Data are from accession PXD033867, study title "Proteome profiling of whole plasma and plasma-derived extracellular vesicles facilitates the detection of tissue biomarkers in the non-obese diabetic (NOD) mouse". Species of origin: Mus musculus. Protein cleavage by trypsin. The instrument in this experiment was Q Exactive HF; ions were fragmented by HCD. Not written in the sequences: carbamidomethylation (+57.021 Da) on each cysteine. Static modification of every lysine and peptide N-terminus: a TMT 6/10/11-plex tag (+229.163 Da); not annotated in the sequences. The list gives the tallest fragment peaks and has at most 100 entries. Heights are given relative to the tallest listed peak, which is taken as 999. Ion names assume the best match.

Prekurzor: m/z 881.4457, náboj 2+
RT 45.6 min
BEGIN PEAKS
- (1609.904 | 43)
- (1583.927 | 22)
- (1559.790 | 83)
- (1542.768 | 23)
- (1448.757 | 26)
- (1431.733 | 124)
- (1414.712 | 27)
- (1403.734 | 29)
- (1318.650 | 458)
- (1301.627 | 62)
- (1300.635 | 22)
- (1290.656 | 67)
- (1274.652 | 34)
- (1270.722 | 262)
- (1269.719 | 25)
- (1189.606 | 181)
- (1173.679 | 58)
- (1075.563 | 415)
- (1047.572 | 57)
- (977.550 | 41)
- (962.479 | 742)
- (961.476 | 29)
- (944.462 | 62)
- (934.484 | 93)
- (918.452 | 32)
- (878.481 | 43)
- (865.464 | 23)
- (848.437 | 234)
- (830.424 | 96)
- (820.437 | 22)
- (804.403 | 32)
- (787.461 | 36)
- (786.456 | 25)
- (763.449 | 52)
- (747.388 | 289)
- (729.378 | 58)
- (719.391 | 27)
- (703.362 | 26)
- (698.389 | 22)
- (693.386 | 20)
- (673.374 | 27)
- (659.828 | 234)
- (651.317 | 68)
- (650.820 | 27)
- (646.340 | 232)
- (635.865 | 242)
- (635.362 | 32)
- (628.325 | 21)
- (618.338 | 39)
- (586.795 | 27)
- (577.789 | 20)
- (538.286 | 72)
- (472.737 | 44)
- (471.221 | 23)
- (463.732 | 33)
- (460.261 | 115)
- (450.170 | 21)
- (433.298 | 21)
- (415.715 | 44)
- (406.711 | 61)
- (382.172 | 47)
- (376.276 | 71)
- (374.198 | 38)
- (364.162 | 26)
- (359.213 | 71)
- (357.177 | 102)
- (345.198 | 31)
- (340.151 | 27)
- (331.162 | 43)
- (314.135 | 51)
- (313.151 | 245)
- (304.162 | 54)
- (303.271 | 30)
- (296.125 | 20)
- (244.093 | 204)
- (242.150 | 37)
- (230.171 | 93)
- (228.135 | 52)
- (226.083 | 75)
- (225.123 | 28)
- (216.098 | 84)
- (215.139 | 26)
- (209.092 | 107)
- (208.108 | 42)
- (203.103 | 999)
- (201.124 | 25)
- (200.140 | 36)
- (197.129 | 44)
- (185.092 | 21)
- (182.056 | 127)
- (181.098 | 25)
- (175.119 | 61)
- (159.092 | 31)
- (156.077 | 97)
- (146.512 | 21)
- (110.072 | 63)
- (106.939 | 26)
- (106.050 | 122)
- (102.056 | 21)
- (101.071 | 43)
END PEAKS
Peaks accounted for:
* 203.10 = y2
* 962.48 = b6
* 1318.65 = b9
* 1075.56 = b7
* 747.39 = b4
* 313.15 = y3-H2O
* 848.44 = b5
* 646.34 = b3
* 244.09 = internal NE
* 1189.61 = b8
* 1431.73 = b10
* 106.05 = y1
* 460.26 = b2
* 357.18 = internal INE
* 830.42 = b5-H2O
* 934.48 = a6
* 230.17 = tag ion
* 216.10 = internal TN
* 1559.79 = b11
* 226.08 = internal NE-H2O
* 359.21 = b1
* 1290.66 = a9
* 1301.63 = b9-NH3
* 944.46 = b6-H2O
* 729.38 = b4-H2O
* 1047.57 = a7
* 228.14 = internal NI
* 314.14 = y3-NH3
* 101.07 = Imm-Q
* 331.16 = y3
* 242.15 = internal IQ
* 200.14 = internal NI-CO
* 159.09 = Imm-W
* 1403.73 = a10
* 1414.71 = b10-NH3
* 719.39 = a4
* 1542.77 = b11-NH3
* 471.22 = internal NINE
* 820.44 = a5
* 1300.64 = b9-H2O
* 185.09 = y2-H2O
* 628.33 = b3-H2O
* 102.06 = Imm-E
Plausible peptides:
- ETWTTNINEIQPS: almost certain
Molecular formula: C74[13C]4H121N18[15N]O27
Matched intensity: 67%
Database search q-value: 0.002
Protein match: Prothrombin (F2, P19221)
Residues: 506-518
Species: Mus musculus
Cleavage: one end was not made by the enzyme
Order taken from the database: none